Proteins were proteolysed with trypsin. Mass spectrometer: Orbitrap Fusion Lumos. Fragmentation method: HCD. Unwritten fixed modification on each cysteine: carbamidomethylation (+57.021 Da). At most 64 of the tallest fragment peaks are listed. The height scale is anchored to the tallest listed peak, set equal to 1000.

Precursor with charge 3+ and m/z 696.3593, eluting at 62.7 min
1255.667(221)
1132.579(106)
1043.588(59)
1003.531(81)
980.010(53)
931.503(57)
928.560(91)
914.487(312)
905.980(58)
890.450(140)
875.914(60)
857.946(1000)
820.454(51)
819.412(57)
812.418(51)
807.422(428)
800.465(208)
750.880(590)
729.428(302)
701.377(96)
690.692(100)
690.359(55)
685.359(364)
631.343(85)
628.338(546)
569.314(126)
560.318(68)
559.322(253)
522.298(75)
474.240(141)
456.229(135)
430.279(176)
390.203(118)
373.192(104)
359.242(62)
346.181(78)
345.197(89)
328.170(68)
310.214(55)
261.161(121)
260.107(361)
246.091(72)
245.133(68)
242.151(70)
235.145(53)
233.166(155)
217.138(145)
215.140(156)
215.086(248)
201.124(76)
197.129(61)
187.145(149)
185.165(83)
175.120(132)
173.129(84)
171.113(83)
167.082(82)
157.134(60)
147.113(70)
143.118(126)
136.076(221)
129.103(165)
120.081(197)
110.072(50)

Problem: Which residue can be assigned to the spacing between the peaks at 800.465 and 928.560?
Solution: The gap comes to 128.095. The residue that fits is lysine (K), residue mass 128.095.

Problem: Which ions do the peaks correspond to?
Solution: y16 2+ 857.946, y14 2+ 750.880, y12 2+ 628.338, y15 2+ 807.422, y13 2+ 685.359, b3 260.107, y17 2+ 914.487, y7 729.428, y5 559.322, y12 1255.667, y8 800.465, y4 430.279, LT internal 215.140, LT-CO internal 187.145, ML-CO internal 217.138, b5 474.240, b5-H2O 456.229, y1 175.120, b6-H2O 569.314, GL-CO internal 143.118, b4 373.192, precursor-NH3 3+ 690.692, y9 928.560, a4 345.197, GL internal 171.113, MLT internal 346.181, y10 2+ 522.298, MN internal 246.091, AGL internal 242.151, MLT-H2O internal 328.170, ML internal 245.133, y3 359.242, LT-H2O internal 197.129, y10 1043.588, y17-NH3 2+ 905.980, precursor-H2O 3+ 690.359, y18 2+ 980.010

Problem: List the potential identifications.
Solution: GAMLTIMNPDDKAGLEAALR (0.99)